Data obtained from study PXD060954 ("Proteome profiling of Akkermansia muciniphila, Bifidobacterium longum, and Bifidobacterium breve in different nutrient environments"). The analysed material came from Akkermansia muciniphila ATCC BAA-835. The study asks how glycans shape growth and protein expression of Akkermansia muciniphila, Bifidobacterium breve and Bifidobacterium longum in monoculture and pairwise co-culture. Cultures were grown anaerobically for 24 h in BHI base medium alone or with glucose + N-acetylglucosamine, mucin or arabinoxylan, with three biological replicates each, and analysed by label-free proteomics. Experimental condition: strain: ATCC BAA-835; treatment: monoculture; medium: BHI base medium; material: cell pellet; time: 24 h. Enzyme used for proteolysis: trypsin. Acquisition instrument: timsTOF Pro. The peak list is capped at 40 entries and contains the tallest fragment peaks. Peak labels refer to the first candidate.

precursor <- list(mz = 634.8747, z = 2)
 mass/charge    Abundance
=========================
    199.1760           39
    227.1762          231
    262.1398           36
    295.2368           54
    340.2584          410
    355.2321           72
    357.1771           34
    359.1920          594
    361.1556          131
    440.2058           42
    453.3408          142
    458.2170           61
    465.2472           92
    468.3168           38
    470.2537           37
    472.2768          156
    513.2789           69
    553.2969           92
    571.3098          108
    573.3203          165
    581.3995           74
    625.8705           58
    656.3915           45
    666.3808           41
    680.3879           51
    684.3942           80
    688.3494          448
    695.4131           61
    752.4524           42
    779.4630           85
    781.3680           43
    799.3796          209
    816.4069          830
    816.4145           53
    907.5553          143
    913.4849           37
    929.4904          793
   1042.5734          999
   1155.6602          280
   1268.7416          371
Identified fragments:
262.1398  y2 +DK
359.1920  y3 +P
472.2768  y4 +L
573.3203  y5 +T
688.3494  y6 +D
816.4069  y7 +Q
929.4904  y8 +L
465.2472  y8++
1042.5734  y9 +L
1155.6602  y10 +L
227.1762  b2 +IL
340.2584  b3 +L
453.3408  b4 +L
581.3995  b5 +Q
799.3796  y7-NH3
513.2789  y9-NH3++
779.4630  b7-H2O
625.8705  parent-H2O++
1268.7416  parent
355.2321  internal LLQ
357.1771  internal LQD
468.3168  internal LLLQ
Proposed peptide: ILLLQDTLPDK
Match probability: 99%
Lower-ranked matches: n/a
PTMs: none | Monoisotopic mass: 1267.7388 Da | Precursor mass error: -3.1 ppm | Share of listed intensity explained: 84% | Backbone bonds with an ion: 9 of 10 | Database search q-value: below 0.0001 | From protein: Uncharacterized protein (Amuc_1717, B2UMH9) | Species: Akkermansia muciniphila | Measured neutral mass: 1267.735 Da | Residues whose order the peaks leave open: D10-K11